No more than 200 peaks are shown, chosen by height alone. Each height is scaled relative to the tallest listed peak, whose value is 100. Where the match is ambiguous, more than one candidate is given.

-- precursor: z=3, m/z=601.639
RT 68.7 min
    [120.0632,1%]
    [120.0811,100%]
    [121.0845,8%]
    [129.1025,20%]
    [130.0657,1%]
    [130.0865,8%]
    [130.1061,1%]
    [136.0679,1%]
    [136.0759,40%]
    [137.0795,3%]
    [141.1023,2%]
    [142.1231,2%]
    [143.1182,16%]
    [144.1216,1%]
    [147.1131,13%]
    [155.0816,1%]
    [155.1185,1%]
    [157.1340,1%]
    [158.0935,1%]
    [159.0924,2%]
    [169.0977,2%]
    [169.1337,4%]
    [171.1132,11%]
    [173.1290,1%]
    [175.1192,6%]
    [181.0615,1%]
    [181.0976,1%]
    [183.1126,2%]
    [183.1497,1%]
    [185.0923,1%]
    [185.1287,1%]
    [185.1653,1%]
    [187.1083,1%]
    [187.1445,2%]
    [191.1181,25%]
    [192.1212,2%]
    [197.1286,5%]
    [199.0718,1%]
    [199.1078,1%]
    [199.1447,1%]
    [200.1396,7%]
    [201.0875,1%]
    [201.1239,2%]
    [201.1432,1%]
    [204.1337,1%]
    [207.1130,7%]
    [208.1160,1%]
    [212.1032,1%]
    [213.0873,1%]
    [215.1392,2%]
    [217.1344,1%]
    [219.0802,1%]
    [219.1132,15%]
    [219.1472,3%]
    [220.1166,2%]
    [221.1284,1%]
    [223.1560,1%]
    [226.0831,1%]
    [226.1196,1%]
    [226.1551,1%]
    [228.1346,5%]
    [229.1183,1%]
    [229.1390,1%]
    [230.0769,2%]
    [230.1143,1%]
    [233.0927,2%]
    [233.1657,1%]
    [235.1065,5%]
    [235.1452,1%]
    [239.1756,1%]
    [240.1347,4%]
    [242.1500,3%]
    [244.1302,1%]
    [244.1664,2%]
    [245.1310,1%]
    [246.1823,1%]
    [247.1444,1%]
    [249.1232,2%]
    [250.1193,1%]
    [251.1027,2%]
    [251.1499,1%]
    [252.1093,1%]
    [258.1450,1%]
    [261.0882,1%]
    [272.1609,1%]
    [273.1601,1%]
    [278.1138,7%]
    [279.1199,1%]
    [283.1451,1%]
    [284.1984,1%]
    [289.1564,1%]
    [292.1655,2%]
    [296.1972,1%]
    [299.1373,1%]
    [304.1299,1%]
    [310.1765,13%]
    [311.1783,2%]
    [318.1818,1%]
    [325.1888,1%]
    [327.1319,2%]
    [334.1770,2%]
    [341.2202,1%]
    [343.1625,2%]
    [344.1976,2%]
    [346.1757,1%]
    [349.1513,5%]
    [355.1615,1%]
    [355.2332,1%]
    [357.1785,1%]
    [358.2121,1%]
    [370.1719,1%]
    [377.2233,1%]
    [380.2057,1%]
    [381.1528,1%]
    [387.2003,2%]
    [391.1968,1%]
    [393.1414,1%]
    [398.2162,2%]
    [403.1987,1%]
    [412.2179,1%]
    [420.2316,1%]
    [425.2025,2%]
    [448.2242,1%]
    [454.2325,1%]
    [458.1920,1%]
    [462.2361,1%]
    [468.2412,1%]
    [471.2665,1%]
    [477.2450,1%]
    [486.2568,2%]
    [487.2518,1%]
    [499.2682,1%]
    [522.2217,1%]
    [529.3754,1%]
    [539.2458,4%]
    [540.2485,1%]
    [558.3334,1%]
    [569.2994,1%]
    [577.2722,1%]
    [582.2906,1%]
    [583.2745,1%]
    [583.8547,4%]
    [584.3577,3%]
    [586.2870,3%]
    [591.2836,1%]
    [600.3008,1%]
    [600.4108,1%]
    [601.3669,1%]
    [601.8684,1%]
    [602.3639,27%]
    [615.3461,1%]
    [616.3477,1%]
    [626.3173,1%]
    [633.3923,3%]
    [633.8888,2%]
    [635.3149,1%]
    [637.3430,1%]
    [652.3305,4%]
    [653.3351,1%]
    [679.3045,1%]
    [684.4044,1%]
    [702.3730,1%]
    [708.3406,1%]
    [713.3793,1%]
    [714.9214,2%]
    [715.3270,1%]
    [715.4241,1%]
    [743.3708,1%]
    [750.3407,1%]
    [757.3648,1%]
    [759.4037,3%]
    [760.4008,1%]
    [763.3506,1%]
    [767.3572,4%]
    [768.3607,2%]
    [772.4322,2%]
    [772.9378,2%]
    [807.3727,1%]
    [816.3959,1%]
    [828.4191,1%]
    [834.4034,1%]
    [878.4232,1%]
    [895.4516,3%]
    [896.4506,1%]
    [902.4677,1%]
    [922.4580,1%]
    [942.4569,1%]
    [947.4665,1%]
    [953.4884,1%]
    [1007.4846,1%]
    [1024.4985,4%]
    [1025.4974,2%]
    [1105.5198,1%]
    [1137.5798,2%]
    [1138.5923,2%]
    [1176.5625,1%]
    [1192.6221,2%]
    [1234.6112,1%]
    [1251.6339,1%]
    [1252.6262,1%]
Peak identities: 120.0811 imm F, 121.0845 imm F+i, 129.1025 y1-H2O, 130.0865 y1-NH3, 130.1061 y1-H2O+i, 136.0759 imm Y, 137.0795 imm Y+i, 143.1182 internal AV-CO, 144.1216 internal AV-CO+i, 147.1131 y1, 171.1132 internal AV, 191.1181 a2, 192.1212 a2+i, 200.1396 internal NL-CO, 201.1239 internal DI-CO, 201.1432 internal NL-CO+i, 207.1130 internal AY-CO, 208.1160 internal AY-CO+i, 219.1132 b2, 220.1166 b2+i, 228.1346 internal NL, 229.1183 internal DI, 229.1390 internal NL+i, 230.0769 internal ND, 235.1065 internal AY, 240.1347 internal EK-H2O, 242.1500 internal AVA, 244.1302 internal KD, 250.1193 internal YN-CO, 258.1450 internal EK, 278.1138 internal YN, 279.1199 internal YN+i, 292.1655 y2-H2O, 310.1765 y2, 311.1783 y2+i, 318.1818 b3, 334.1770 internal VAY, 343.1625 internal DIN, 349.1513 internal AYN, 357.1785 internal NLE, 391.1968 internal YNL, 393.1414 internal NDY, 425.2025 y3, 458.1920 internal DIND, 462.2361 internal AYNL, 486.2568 internal LEKD, 522.2217 y4-NH3, 539.2458 y4, 540.2485 y4+i, 569.2994 y9²⁺, 626.3173 y10²⁺, 652.3305 y5, 653.3351 y5+i, 743.3708 y12²⁺, 767.3572 y6, 768.3607 y6+i, 828.4191 y14²⁺, 878.4232 y7-NH3, 895.4516 y7, 896.4506 y7+i, 1024.4985 y8, 1025.4974 y8+i, 1137.5798 y9, 1138.5923 y9+i, 1251.6339 y10
Top hit: FAVAYNLEKDINDYK - 99%
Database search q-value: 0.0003
From protein: Conserved domain protein (TDE_0752, Q73PP5)
Taxon: Treponema denticola
Measured neutral mass: 1801.895 Da
Order taken from the database: A4-Y5

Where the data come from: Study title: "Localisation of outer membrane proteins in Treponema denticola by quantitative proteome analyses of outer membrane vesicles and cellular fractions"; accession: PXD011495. The analysed material came from Treponema denticola ATCC 35405. Experimental condition: strain: ATCC 35405. Protease used: trypsin. The fragmentation method was HCD, and the measurements were made on Q Exactive.